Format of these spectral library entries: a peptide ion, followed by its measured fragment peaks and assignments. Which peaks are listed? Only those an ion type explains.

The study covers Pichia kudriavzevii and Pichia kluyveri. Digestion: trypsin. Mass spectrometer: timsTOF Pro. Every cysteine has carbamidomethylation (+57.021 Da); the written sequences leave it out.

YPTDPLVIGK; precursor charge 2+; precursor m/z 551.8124
moz = 233.126 relInt = 3 ion = a2
moz = 261.122 relInt = 8 ion = b2
moz = 310.212 relInt = 6 ion = internal PLV
moz = 314.137 relInt = 7 ion = internal PTD
moz = 317.218 relInt = 15 ion = y3
moz = 416.288 relInt = 11 ion = y4
moz = 423.298 relInt = 8 ion = internal PLVI
moz = 470.280 relInt = 100 ion = y9++
moz = 477.199 relInt = 25 ion = b4
moz = 524.275 relInt = 6 ion = internal PTDPL
moz = 542.807 relInt = 5 ion = precursor-H2O++
moz = 543.299 relInt = 10 ion = precursor-NH3++
moz = 626.426 relInt = 71 ion = y6
moz = 687.337 relInt = 6 ion = b6
moz = 741.450 relInt = 43 ion = y7
moz = 758.406 relInt = 2 ion = a7
moz = 786.408 relInt = 22 ion = b7
moz = 824.496 relInt = 3 ion = y8-H2O
moz = 842.498 relInt = 88 ion = y8
moz = 899.490 relInt = 9 ion = b8
moz = 939.552 relInt = 34 ion = y9
ID confidence: very strong, 99%

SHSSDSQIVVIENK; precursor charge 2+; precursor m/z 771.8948
moz = 225.101 relInt = 23 ion = b2
moz = 261.156 relInt = 19 ion = y2
moz = 312.129 relInt = 19 ion = b3
moz = 372.186 relInt = 14 ion = y3-H2O
moz = 373.176 relInt = 7 ion = y3-NH3
moz = 390.198 relInt = 42 ion = y3
moz = 399.162 relInt = 6 ion = b4
moz = 471.220 relInt = 13 ion = b9++
moz = 503.284 relInt = 62 ion = y4
moz = 514.191 relInt = 38 ion = b5
moz = 520.754 relInt = 5 ion = b10++
moz = 521.258 relInt = 5 ion = b10++ 13C
moz = 601.222 relInt = 13 ion = b6
moz = 602.352 relInt = 52 ion = y5
moz = 701.421 relInt = 33 ion = y6
moz = 711.269 relInt = 13 ion = b7-H2O
moz = 728.378 relInt = 45 ion = y13++
moz = 729.279 relInt = 39 ion = b7
moz = 762.889 relInt = 100 ion = precursor-H2O++
moz = 814.368 relInt = 5 ion = a8
moz = 814.511 relInt = 14 ion = y7
moz = 824.348 relInt = 8 ion = b8-H2O
moz = 842.367 relInt = 56 ion = b8
moz = 923.427 relInt = 9 ion = b9-H2O
moz = 941.436 relInt = 51 ion = b9
moz = 1029.598 relInt = 15 ion = y9
moz = 1040.503 relInt = 62 ion = b10
moz = 1135.581 relInt = 5 ion = b11-H2O
moz = 1144.632 relInt = 8 ion = y10
moz = 1153.587 relInt = 33 ion = b11
moz = 1231.654 relInt = 20 ion = y11
moz = 1282.638 relInt = 7 ion = b12
moz = 1318.689 relInt = 37 ion = y12
ID confidence: very strong, 99%

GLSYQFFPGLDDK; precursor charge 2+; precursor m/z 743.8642
moz = 258.143 relInt = 4 ion = b3
moz = 377.166 relInt = 7 ion = y3
moz = 379.160 relInt = 8 ion = internal SYQ
moz = 383.193 relInt = 4 ion = internal PGLD
moz = 403.196 relInt = 7 ion = b4-H2O
moz = 490.251 relInt = 6 ion = y4
moz = 498.219 relInt = 6 ion = internal PGLDD
moz = 521.274 relInt = 3 ion = a5
moz = 526.229 relInt = 4 ion = internal SYQF
moz = 531.254 relInt = 7 ion = b5-H2O
moz = 533.768 relInt = 6 ion = y9++
moz = 547.270 relInt = 10 ion = y5
moz = 549.265 relInt = 10 ion = b5
moz = 615.297 relInt = 6 ion = y10++
moz = 626.313 relInt = 5 ion = y6-H2O
moz = 644.325 relInt = 100 ion = y6
moz = 650.301 relInt = 4 ion = y11-NH3++
moz = 658.809 relInt = 6 ion = y11++
moz = 668.342 relInt = 4 ion = a6
moz = 678.327 relInt = 5 ion = b6-H2O
moz = 696.335 relInt = 13 ion = b6
moz = 734.858 relInt = 9 ion = precursor-H2O++
moz = 773.383 relInt = 4 ion = y7-H2O
moz = 791.393 relInt = 53 ion = y7
moz = 815.408 relInt = 4 ion = a7
moz = 825.396 relInt = 3 ion = b7-H2O
moz = 843.402 relInt = 13 ion = b7
moz = 938.461 relInt = 68 ion = y8
moz = 1049.497 relInt = 14 ion = y9-NH3
moz = 1066.519 relInt = 29 ion = y9
moz = 1229.584 relInt = 7 ion = y10
moz = 1316.619 relInt = 6 ion = y11
ID confidence: very strong, 99%